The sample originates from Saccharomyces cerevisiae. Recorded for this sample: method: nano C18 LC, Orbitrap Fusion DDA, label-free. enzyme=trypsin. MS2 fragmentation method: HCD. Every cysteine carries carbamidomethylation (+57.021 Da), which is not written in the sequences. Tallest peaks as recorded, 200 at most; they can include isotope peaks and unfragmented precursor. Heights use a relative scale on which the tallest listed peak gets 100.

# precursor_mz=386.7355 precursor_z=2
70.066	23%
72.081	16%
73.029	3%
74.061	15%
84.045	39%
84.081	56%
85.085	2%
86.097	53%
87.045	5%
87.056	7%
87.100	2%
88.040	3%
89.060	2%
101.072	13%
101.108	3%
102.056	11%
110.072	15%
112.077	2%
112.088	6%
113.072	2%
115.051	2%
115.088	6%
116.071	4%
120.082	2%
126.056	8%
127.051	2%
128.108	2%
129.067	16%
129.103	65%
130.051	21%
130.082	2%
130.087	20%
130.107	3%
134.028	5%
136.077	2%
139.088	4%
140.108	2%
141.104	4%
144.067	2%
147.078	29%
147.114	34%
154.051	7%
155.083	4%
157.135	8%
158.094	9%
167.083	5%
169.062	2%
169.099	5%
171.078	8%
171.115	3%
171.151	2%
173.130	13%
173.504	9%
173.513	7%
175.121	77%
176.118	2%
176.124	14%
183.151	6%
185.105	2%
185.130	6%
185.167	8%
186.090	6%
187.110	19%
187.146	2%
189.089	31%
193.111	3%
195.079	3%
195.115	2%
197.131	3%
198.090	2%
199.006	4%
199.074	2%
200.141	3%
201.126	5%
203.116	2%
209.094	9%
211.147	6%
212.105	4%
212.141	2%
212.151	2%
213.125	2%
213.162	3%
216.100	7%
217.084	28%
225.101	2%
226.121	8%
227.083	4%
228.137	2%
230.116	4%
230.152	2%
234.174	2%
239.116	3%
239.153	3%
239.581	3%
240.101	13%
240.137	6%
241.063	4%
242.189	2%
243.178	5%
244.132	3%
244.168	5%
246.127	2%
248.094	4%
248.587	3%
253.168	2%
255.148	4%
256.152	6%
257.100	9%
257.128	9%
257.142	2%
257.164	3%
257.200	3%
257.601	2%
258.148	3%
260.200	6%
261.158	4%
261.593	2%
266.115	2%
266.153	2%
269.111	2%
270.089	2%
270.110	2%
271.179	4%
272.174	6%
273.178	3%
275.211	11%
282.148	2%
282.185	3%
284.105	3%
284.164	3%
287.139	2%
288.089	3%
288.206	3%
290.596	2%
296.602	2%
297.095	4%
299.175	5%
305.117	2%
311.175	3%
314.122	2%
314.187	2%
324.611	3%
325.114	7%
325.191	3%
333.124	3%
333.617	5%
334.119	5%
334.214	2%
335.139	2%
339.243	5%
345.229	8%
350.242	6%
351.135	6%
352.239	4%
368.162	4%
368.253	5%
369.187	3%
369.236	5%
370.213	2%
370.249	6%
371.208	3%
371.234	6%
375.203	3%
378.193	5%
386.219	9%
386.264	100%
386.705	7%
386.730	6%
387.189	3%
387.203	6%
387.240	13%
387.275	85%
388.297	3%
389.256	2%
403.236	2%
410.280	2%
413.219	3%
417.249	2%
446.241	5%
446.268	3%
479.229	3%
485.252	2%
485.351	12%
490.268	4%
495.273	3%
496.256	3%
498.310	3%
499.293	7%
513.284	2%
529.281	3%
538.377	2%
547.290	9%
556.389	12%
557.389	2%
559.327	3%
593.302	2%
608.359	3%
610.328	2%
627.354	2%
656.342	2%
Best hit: SEAPLKK [medium]
Precursor neutral mass: 771.456 Da
Interpreted peaks: y1 (147.11), y2 (275.21), y4 (485.35), y4++ (243.18), y5 (556.39), b2 (217.08), y1-H2O (129.10), y1-NH3 (130.09), y2-H2O (257.20), y6-H2O++ (334.21), b2-H2O (199.07), b3-H2O (270.11), a2 (189.09), internal APL (282.19), internal PLK (339.24), internal APLK (410.28), immonium P (70.07), immonium E-H2O (84.05), immonium K-NH3 (84.08), immonium L/I (86.10), immonium K (101.11), immonium E (102.06), immonium K-NH3 M+1 (85.09), immonium L/I M+1 (87.10), y5 M+1 (557.39)